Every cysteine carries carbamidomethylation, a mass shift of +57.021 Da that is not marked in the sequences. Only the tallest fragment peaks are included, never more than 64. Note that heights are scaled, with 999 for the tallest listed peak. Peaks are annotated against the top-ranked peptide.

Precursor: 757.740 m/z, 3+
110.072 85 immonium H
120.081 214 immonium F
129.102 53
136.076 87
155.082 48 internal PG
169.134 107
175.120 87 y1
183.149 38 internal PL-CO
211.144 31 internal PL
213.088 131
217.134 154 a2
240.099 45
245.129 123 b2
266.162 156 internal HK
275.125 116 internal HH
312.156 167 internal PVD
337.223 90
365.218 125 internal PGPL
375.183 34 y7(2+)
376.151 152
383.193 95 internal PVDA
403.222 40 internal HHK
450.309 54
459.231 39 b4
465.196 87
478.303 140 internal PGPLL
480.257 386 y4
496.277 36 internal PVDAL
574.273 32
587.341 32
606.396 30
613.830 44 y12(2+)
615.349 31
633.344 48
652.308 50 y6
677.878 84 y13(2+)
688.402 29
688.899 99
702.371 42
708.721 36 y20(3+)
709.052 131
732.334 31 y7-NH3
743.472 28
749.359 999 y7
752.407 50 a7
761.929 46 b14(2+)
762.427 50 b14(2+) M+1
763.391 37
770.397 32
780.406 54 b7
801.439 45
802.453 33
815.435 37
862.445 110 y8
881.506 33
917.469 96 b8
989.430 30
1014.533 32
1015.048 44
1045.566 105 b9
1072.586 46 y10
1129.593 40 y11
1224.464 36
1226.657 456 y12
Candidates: {"FPVDALHHKPGPLLPGDSAFR": 0.99}
Elemental formula: C106H159N29O27
Share of listed intensity explained: 73%
Backbone bonds with an ion: 13 of 20
Measured neutral mass: 2270.198 Da

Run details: The material is from Homo sapiens. Ion dissociation was performed by HCD.